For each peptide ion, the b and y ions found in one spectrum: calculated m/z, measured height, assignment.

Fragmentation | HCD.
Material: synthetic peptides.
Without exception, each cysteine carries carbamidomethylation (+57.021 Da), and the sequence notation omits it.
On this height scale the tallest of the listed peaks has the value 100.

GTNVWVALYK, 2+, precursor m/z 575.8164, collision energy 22
147.113: 8 "y1";
159.076: 9 "b2";
273.119: 23 "b3";
310.176: 12 "y2";
372.188: 29 "b4";
390.226: 1 "y6++";
423.260: 7 "y3";
439.760: 1 "y7++";
494.297: 15 "y4";
496.782: 12 "y8++";
547.306: 4 "y9++";
558.267: 8 "b5";
593.366: 28 "y5";
657.336: 4 "b6";
728.373: 3 "b7";
779.445: 100 "y6";
841.457: 3 "b8";
878.513: 16 "y7";
992.556: 14 "y8";
1004.520: 2 "b9"

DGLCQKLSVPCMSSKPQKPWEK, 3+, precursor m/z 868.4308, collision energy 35
147.113: 44 "y1";
276.155: 17 "y2";
286.140: 35 "b3";
446.170: 15 "b4";
462.235: 21 "y3";
559.287: 100 "y4";
574.229: 12 "b5";
687.382: 22 "y5";
753.366: 10 "y12++";
801.892: 59 "y13++";
815.408: 25 "b7";
851.426: 9 "y14++";
902.440: 16 "b8";
912.494: 71 "y7";
1001.508: 18 "b9";
1015.532: 8 "y17++";
1040.589: 10 "y8";
1214.653: 13 "y10"

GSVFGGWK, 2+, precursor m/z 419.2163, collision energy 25
145.061: 10 "b2";
147.113: 4 "y1";
244.129: 8 "b3";
297.655: 3 "y5++";
333.192: 3 "y2";
347.190: 9 "y6++";
390.214: 5 "y3";
447.235: 46 "y4";
594.303: 100 "y5";
693.372: 25 "y6"

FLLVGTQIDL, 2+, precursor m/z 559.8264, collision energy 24
132.102: 10 "y1";
261.160: 51 "b2";
374.244: 7 "b3";
745.409: 27 "y7";
858.493: 100 "y8";
971.577: 11 "y9";
987.551: 9 "b9"

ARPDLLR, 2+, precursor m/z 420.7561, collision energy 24
175.119: 47 "y1";
228.146: 32 "b2";
277.158: 1 "b5++";
288.203: 2 "y2";
307.187: 27 "y5++";
385.238: 3 "y6++";
401.287: 67 "y3";
440.225: 72 "b4";
516.314: 3 "y4";
553.309: 31 "b5";
613.367: 100 "y5";
666.393: 46 "b6"

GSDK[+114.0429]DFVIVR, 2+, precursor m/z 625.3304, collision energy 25
145.061: 2 "b2";
175.119: 43 "y1";
260.088: 2 "b3";
274.187: 44 "y2";
387.271: 76 "y3";
486.340: 37 "y4";
495.790: 49 "y7++";
502.226: 27 "b4";
553.304: 73 "y8++";
596.820: 72 "y9++";
617.253: 22 "b5";
633.408: 56 "y5";
748.435: 100 "y6";
764.321: 16 "b6";
863.389: 37 "b7";
976.473: 25 "b8";
990.573: 16 "y7";
1075.542: 25 "b9";
1105.600: 8 "y8"

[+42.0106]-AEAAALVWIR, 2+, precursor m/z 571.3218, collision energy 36
175.119: 21 "y1";
243.098: 78 "b2";
288.203: 13 "y2";
314.135: 100 "b3";
385.172: 67 "b4";
456.209: 39 "b5";
474.282: 45 "y3";
569.293: 8 "b6";
573.351: 55 "y4";
668.361: 2 "b7";
686.435: 56 "y5";
757.472: 85 "y6";
828.509: 65 "y7";
899.546: 30 "y8";
1028.589: 2 "y9"

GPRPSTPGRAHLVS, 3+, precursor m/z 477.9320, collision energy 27
106.050: 2 "y1";
205.118: 8 "y2";
418.741: 2 "y8++";
489.267: 1 "b10++";
557.797: 100 "b11++";
596.315: 3 "b6";
614.339: 89 "b12++";
663.873: 6 "b13++";
836.474: 2 "y8"